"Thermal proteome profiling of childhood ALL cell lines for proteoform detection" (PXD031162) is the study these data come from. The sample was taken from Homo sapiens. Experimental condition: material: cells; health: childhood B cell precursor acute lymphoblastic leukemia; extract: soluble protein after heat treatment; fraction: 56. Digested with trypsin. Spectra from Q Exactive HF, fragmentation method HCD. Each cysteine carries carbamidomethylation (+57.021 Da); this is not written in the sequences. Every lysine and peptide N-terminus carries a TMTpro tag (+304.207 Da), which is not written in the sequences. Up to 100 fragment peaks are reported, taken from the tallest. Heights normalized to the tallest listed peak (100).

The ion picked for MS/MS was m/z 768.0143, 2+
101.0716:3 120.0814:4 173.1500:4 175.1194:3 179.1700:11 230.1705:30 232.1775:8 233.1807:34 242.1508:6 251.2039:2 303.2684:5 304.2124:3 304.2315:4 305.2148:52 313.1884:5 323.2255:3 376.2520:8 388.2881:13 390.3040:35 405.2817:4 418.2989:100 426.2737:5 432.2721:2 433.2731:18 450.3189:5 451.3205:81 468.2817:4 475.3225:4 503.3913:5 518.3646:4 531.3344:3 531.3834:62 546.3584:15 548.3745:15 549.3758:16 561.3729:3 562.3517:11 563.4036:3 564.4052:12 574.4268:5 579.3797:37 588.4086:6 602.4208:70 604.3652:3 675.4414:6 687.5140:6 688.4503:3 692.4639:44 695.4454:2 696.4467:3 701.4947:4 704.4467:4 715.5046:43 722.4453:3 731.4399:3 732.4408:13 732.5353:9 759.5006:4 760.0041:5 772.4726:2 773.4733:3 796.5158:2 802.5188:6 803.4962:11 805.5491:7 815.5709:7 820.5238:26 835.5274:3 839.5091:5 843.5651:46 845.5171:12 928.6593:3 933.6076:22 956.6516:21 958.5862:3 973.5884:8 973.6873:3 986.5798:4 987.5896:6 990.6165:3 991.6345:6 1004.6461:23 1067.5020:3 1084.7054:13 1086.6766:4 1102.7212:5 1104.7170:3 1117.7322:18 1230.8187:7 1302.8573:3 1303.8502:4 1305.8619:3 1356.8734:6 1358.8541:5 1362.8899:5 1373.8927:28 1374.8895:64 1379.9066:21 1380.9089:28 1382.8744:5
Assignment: LLALQLQK (prob. 0.99)
Elemental formula: C59[13C]14H129N13[15N]4O17 | Mass error: +2.4 ppm | Bonds covered: 7 of 7 | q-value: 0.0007 | Protein's organism: Homo sapiens | Neutral mass: 1534.014 Da | Order not shown by the fragments: none
Assigned peaks: 101.0716 -> Imm-Q, 242.1508 -> LQ internal, 305.2148 -> whole tag, 313.1884 -> ALQ internal, 390.3040 -> a1, 418.2989 -> b1, 426.2737 -> LALQ internal, 451.3205 -> y1, 503.3913 -> a2, 531.3834 -> b2, 561.3729 -> y2-H2O, 562.3517 -> y2-NH3, 574.4268 -> a3, 579.3797 -> y2, 602.4208 -> b3, 675.4414 -> y3-NH3, 687.5140 -> a4, 692.4639 -> y3, 715.5046 -> b4, 759.5006 -> p-NH3++, 760.0041 -> p-NH3++ isotope, 803.4962 -> y4-NH3, 815.5709 -> a5, 820.5238 -> y4, 843.5651 -> b5, 928.6593 -> a6, 933.6076 -> y5, 956.6516 -> b6, 1004.6461 -> y6, 1084.7054 -> b7, 1117.7322 -> y7